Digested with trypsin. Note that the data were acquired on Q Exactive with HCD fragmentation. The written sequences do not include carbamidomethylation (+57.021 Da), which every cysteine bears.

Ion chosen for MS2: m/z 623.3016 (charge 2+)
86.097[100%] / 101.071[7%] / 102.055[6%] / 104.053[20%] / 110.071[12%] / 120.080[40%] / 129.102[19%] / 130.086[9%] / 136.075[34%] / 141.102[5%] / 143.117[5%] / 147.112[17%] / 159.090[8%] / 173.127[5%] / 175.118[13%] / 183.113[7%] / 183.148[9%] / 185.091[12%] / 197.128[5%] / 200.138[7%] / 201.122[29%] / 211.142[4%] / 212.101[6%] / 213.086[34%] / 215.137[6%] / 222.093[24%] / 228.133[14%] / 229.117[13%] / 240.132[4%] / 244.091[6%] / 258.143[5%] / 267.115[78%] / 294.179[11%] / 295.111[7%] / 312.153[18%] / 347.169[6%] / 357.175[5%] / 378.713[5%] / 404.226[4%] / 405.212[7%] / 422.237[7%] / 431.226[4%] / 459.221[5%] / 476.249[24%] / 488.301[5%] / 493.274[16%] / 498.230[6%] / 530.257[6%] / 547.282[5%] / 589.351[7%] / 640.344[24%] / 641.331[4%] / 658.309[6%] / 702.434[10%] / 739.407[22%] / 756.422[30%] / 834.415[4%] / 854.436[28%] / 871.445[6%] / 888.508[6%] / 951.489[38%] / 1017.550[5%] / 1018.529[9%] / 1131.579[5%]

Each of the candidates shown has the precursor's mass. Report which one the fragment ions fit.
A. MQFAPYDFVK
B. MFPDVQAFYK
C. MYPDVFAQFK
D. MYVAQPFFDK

C, sequence MYPDVFAQFK.

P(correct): 0.99
Assignments:
101.07 imm. Q
104.05 imm. M
120.08 imm. F
129.10 y1-H2O
130.09 y1-NH3
136.08 imm. Y
147.11 y1
185.09 PD-CO internal
213.09 PD internal
267.12 a2
294.18 y2
295.11 b2
312.15 PDV internal
347.17 FAQ internal
404.23 y3-H2O
405.21 y3-NH3
422.24 y3
459.22 PDVF internal
476.25 y8 2+
493.27 y4
530.26 PDVFA internal
640.34 y5
739.41 y6
854.44 y7
951.49 y8